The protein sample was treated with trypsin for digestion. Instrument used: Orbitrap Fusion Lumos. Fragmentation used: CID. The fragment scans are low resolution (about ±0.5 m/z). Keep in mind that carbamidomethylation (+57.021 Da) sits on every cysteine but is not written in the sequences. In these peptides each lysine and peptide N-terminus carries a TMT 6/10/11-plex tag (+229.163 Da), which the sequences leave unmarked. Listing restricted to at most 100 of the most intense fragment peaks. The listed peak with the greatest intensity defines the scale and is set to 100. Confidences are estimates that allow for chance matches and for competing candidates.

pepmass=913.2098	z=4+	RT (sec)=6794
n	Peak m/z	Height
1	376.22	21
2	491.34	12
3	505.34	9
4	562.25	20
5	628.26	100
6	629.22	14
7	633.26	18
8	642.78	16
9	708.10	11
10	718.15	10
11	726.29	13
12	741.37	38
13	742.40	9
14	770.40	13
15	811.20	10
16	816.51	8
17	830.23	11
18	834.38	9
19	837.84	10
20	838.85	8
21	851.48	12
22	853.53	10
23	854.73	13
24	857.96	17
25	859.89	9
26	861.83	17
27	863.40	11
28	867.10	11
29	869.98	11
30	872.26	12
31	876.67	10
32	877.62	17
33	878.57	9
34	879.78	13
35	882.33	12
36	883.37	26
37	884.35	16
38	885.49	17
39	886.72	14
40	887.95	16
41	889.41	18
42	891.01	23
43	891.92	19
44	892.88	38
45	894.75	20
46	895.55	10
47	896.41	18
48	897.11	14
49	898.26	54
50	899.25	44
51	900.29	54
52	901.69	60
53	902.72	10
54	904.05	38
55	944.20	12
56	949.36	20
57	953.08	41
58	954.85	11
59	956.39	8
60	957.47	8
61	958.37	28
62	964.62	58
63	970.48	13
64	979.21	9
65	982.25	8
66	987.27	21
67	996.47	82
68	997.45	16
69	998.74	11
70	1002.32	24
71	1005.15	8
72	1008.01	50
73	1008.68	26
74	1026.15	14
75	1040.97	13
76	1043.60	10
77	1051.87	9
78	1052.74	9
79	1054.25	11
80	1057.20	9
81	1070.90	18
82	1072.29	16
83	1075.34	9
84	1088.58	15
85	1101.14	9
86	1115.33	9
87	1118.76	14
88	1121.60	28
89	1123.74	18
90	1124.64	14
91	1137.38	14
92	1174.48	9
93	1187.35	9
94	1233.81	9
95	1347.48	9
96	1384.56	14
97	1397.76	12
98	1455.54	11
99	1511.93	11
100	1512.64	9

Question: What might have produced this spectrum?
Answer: SQPIDIPGFPVCHLNSPGTTTEDSELPGWLR
Estimated confidence: 0.99
Also possible: -

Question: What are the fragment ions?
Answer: 628.26 [y5], 741.37 [y6 +L], 1072.29 [y9 +DSE], 1233.81 [y22(2+)], 770.40 [b5], 883.37 [b6 +I], 953.08 [b15(2+)], 996.47 [b16(2+) +S], 1174.48 [b20(2+)], 1511.93 [b26(2+)], 629.22 [y5 isotope], 742.40 [y6 isotope], 884.35 [b6 isotope]